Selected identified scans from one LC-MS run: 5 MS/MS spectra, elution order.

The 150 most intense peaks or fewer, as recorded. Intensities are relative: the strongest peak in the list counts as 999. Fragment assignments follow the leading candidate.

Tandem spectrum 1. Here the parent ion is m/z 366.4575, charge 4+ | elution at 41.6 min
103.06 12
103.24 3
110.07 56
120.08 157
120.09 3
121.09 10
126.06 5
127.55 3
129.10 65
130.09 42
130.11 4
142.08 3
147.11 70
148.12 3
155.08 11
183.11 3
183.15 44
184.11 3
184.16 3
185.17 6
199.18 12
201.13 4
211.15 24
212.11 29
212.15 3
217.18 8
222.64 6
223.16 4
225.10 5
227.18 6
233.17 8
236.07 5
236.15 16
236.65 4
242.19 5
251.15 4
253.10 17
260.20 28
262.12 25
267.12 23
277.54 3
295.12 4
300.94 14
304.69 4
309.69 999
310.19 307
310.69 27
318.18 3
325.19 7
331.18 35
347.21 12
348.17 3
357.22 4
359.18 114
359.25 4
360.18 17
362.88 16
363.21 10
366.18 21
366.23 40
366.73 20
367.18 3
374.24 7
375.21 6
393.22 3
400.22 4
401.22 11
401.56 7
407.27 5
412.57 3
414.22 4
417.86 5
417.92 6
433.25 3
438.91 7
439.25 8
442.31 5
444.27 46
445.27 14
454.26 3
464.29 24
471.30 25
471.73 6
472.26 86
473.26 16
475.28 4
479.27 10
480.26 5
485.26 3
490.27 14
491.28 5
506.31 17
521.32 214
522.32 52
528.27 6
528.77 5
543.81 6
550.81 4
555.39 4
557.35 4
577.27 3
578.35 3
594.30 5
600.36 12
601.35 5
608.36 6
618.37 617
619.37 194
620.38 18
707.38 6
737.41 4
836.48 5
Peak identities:
147.11 y1
260.20 y2
374.24 y3
471.30 y4
236.15 y4++
608.36 y5
304.69 y5++
737.41 y6
836.48 y7
475.28 y8++
543.81 y9++
362.88 y9+++
401.22 y10+++
438.91 y11+++
129.10 y1-H2O
130.09 y1-NH3
242.19 y2-H2O
357.22 y3-NH3
233.17 a2
110.07 imm(H)
120.08 imm(F)
121.09 imm(F) iso1
130.11 y1-H2O iso1
148.12 y1 iso1
236.65 y4++ iso1
363.21 y9+++ iso1
401.56 y10+++ iso1
439.25 y11+++ iso1
Best candidate: FLDHIVEHPNLK at M+1 (confidence 85%); alternatively anything else (confidence 15%)

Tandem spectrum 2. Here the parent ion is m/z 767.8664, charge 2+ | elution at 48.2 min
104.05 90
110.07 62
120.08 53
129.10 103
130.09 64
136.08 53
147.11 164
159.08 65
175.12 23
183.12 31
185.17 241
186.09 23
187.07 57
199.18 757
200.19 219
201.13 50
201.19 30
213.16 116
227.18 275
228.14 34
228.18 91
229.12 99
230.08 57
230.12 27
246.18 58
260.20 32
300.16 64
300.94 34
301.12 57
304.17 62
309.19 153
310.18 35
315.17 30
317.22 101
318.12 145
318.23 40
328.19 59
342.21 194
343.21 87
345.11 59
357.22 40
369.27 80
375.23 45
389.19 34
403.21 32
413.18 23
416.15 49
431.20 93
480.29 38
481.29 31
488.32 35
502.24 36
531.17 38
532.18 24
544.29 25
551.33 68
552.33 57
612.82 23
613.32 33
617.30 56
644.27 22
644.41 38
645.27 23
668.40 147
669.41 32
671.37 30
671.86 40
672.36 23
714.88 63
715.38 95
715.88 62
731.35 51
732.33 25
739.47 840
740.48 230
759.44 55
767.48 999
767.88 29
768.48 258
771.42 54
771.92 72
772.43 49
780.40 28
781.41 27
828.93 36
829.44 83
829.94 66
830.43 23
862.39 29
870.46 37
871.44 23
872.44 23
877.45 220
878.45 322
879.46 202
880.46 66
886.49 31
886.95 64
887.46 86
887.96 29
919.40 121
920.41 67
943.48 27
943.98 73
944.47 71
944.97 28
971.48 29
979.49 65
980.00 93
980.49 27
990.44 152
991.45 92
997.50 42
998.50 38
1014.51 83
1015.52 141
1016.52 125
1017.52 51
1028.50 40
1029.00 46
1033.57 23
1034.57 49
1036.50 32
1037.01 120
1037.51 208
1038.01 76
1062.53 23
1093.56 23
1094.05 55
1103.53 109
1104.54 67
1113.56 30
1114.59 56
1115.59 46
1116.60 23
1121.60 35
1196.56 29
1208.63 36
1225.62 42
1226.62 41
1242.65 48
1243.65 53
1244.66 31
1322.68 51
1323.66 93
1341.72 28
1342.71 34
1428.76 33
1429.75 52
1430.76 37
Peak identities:
175.12 y1
304.17 y2
617.30 y5
731.35 y6
862.39 y7
919.40 y8
990.44 y9
1103.53 y10
187.07 b2
318.12 b3
431.20 b4
544.29 b5
159.08 a2
403.21 a4
104.05 imm(M)
920.41 y8 iso1
991.45 y9 iso1
1104.54 y10 iso1
Best candidate: ADMIIAGMNPTDER at M+1 (confidence 90%)

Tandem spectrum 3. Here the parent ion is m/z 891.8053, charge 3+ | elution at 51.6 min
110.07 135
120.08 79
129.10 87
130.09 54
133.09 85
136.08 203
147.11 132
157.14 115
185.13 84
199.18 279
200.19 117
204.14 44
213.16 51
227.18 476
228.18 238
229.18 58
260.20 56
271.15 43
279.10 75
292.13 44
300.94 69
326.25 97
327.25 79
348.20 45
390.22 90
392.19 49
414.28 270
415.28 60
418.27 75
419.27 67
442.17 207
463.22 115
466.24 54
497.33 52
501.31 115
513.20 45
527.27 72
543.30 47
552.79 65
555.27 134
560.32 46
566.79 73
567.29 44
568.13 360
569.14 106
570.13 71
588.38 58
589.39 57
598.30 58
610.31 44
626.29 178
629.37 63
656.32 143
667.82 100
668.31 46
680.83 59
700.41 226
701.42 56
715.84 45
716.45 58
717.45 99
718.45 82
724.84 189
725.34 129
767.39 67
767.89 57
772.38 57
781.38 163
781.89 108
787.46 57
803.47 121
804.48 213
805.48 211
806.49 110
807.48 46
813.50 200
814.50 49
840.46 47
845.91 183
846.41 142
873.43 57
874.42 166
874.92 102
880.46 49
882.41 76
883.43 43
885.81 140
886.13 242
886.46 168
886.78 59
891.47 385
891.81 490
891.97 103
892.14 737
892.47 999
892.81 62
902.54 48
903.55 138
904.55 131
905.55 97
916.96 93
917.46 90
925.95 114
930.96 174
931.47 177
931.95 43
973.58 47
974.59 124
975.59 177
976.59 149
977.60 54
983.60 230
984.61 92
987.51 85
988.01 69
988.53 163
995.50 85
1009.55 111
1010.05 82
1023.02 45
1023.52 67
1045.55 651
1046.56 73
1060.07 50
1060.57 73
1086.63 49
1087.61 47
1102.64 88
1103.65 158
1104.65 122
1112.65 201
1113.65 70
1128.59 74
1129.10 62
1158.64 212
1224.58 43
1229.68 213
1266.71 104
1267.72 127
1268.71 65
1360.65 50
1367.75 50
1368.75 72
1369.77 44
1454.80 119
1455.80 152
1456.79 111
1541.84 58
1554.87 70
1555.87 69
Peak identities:
147.11 y1
260.20 y2
414.28 y4
501.31 y5
629.37 y6
700.41 y7
813.50 y8
983.60 y10
1112.65 y11
1454.80 y14
1541.84 y15
1009.55 y19++
1060.07 y20++
1128.59 y21++
656.32 b7
882.41 b9
995.50 b10
566.79 b11++
610.31 b12++
667.82 b13++
724.84 b14++
781.38 b15++
845.91 b16++
874.42 b17++
930.96 b18++
987.51 b19++
1023.02 b20++
129.10 y1-H2O
130.09 y1-NH3
715.84 b14-H2O++
772.38 b15-H2O++
885.81 p-H2O+++
891.81 p+++
110.07 imm(H)
120.08 imm(F)
415.28 y4 iso1
567.29 b11++ iso1
701.42 y7 iso1
725.34 b14++ iso1
781.89 b15++ iso1
814.50 y8 iso1
846.41 b16++ iso1
874.92 b17++ iso1
892.14 p+++ iso1
984.61 y10 iso1
988.01 b19++ iso1
1010.05 y19++ iso1
1023.52 b20++ iso1
1060.57 y20++ iso1
1113.65 y11 iso1
1129.10 y21++ iso1
1455.80 y14 iso1
Best candidate: FGGGVHTPELHSDNLEGLIAQSPGIK (confidence 99%)

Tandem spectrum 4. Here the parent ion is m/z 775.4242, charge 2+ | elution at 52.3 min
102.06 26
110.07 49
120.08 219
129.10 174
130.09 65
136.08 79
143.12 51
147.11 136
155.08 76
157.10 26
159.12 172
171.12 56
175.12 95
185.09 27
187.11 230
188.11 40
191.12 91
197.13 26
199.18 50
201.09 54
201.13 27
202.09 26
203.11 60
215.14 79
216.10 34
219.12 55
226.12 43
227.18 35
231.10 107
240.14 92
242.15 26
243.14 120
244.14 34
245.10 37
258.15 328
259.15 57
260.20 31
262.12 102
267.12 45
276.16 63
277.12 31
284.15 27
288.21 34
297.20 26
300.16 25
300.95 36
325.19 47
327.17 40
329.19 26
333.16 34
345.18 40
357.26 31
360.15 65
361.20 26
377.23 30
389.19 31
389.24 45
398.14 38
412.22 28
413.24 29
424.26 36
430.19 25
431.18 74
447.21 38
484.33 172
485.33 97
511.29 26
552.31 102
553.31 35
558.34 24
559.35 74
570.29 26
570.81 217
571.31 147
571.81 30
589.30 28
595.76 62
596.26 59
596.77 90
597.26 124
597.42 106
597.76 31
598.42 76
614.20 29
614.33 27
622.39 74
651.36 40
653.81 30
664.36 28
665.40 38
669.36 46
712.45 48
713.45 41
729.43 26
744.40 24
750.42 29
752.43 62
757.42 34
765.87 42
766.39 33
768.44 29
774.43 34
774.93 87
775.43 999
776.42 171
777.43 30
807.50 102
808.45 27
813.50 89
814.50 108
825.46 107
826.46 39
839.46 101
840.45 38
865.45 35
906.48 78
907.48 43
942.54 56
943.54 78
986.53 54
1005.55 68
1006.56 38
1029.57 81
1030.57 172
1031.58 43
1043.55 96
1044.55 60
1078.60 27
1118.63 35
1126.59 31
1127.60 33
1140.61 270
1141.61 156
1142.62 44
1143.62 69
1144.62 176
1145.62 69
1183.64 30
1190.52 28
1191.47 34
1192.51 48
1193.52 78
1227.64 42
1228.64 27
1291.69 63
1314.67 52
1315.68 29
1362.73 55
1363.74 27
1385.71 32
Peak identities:
175.12 y1
288.21 y2
484.33 y4
597.42 y5
712.45 y6
813.50 y7
942.54 y8
1029.57 y9
1143.62 y10
187.11 b2
258.15 b3
1126.59 y10-NH3
240.14 b3-H2O
159.12 a2
333.16 internal-AFN
102.06 imm(E)
120.08 imm(F)
188.11 b2 iso1
259.15 b3 iso1
485.33 y4 iso1
598.42 y5 iso1
713.45 y6 iso1
814.50 y7 iso1
943.54 y8 iso1
1030.57 y9 iso1
1031.58 y9 iso2
1127.60 y10-NH3 iso1
1144.62 y10 iso1
1145.62 y10 iso2
Best candidate: SVAFNSETDLPVIR at M+2 (confidence 95%)

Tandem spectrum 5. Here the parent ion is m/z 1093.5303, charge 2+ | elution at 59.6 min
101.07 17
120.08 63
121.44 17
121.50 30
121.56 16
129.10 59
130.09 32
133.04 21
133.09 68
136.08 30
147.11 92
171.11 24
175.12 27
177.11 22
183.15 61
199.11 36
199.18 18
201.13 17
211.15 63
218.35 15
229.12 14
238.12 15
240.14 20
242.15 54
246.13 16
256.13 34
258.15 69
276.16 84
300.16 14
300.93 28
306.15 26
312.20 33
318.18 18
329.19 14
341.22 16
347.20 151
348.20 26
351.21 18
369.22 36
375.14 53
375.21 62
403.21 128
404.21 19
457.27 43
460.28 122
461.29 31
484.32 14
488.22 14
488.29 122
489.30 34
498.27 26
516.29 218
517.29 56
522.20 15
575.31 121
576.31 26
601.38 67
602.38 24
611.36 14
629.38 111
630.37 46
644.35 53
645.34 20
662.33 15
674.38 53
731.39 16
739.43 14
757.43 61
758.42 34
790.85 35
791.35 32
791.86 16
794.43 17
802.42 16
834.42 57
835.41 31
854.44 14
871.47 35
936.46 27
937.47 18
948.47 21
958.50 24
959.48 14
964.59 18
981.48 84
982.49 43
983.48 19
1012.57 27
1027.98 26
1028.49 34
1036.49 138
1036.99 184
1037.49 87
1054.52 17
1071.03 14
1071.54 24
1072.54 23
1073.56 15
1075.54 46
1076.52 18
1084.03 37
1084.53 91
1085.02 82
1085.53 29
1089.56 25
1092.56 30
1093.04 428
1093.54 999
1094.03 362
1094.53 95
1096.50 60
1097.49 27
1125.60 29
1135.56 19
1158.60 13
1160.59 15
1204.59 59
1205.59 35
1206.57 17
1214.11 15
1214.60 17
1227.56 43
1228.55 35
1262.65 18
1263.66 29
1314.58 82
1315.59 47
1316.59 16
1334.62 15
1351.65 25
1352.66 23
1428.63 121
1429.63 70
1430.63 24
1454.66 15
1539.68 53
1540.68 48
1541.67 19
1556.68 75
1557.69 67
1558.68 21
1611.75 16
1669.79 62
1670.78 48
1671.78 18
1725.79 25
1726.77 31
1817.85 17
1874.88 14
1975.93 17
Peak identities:
147.11 y1
276.16 y2
347.20 y3
460.28 y4
575.31 y5
674.38 y6
834.42 y7
981.48 y8
1096.50 y9
1227.56 y10
1314.58 y11
1428.63 y12
1556.68 y13
1669.79 y14
1036.49 y18++
211.15 b2
312.20 b3
369.22 b4
516.29 b5
629.38 b6
757.43 b7
871.47 b8
958.50 b9
1089.56 b10
1204.59 b11
1351.65 b12
1725.79 b15
129.10 y1-H2O
130.09 y1-NH3
258.15 y2-H2O
329.19 y3-H2O
1539.68 y13-NH3
1027.98 y18-NH3++
351.21 b4-H2O
498.27 b5-H2O
611.36 b6-H2O
739.43 b7-H2O
1071.54 b10-H2O
1334.62 b12-NH3
183.15 a2
341.22 a4
488.29 a5
601.38 a6
1084.03 p-H2O++
1084.53 p-NH3++
1093.04 p++
171.11 internal-PT-CO
199.11 internal-PT
201.13 internal-DL-CO
229.12 internal-DL
238.12 internal-PTG-H2O
242.15 internal-IQ
256.13 internal-PTG
300.16 internal-DLA
306.15 internal-TGF
318.18 internal-GFI
375.14 internal-C[Carbamidomethyl]VD
403.21 internal-PTGF
488.22 internal-C[Carbamidomethyl]VDL
644.35 internal-PTGFIQ
101.07 imm(Q)
120.08 imm(F)
133.04 imm(C(cam))
348.20 y3 iso1
404.21 internal-PTGF iso1
461.29 y4 iso1
489.30 a5 iso1
517.29 b5 iso1
576.31 y5 iso1
602.38 a6 iso1
645.34 internal-PTGFIQ iso1
982.49 y8 iso1
1028.49 y18-NH3++ iso1
1036.99 y18++ iso1
1037.49 y18++ iso2
1072.54 b10-H2O iso1
1085.02 p-NH3++ iso1
1085.53 p-NH3++ iso2
1093.54 p++ iso1
1205.59 b11 iso1
1228.55 y10 iso1
1315.59 y11 iso1
1316.59 y11 iso2
1352.66 b12 iso1
1429.63 y12 iso1
1430.63 y12 iso2
1540.68 y13-NH3 iso1
1541.67 y13-NH3 iso2
1557.69 y13 iso1
1670.78 y14 iso1
1671.78 y14 iso2
Best candidate: IPTGFIQNSMDFC[Carbamidomethyl]VDLAEK at M+1 (confidence 99%)

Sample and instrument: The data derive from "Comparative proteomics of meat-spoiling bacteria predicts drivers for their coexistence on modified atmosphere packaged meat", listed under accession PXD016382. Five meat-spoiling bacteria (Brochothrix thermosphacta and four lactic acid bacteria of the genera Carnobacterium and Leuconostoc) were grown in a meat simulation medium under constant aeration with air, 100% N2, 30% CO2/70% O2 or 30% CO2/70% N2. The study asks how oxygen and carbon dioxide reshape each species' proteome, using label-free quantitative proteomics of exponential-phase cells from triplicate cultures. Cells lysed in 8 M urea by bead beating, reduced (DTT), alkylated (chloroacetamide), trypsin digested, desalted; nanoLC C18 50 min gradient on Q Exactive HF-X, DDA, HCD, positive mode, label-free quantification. The digesting enzyme was trypsin. MS instrument: Q Exactive HF-X | fragmentation: HCD.